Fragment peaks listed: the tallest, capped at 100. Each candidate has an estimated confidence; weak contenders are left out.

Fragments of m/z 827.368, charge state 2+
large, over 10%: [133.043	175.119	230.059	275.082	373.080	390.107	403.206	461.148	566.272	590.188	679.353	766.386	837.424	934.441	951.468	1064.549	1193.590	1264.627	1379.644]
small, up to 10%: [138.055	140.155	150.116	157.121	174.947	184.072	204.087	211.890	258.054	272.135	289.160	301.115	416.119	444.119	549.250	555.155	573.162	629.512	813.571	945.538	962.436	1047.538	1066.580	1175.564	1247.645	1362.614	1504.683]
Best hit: C(+57.02)NDAELNASLYNNR
Confidence in the match: 0.95
Next best: -
Modified residues: carbamidomethylation on C1
Molecular formula: C66H104N22O26S
Share of listed intensity explained: 89%
Bond coverage: 12 of 13
Measured neutral mass: 1652.721 Da
Order not fixed by the main ion series: C1-N2
Interpreted peaks: 133.043 a1+, 175.119 y1+, 258.054 b2-NH3+, 272.135 y2-NH3+, 275.082 b2+, 289.160 y2+, 301.115 internal-NDA, 373.080 b3-NH3+, 390.107 b3+, 403.206 y3+, 444.119 b4-NH3+, 461.148 b4+, 549.250 y4-NH3+, 566.272 y4+, 573.162 b5-NH3+, 590.188 b5+, 679.353 y5+, 766.386 y6+, 837.424 y7+, 934.441 y8-NH3+, 951.468 y8+, 1064.549 y9+, 1193.590 y10+, 1264.627 y11+, 1362.614 y12-NH3+, 1379.644 y12+

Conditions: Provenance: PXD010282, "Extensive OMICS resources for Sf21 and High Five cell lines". The study's record names Spodoptera frugiperda and Trichoplusia ni. Sample details: strain: High Five; material: cells; extract: tryptic peptides, high pH reversed-phase prefractionated; method: MaxQuant Andromeda peak list, HCD FTMS. The peptides result from digestion with trypsin. Where isotope peaks gave a fragment's charge, it was converted to its singly charged m/z.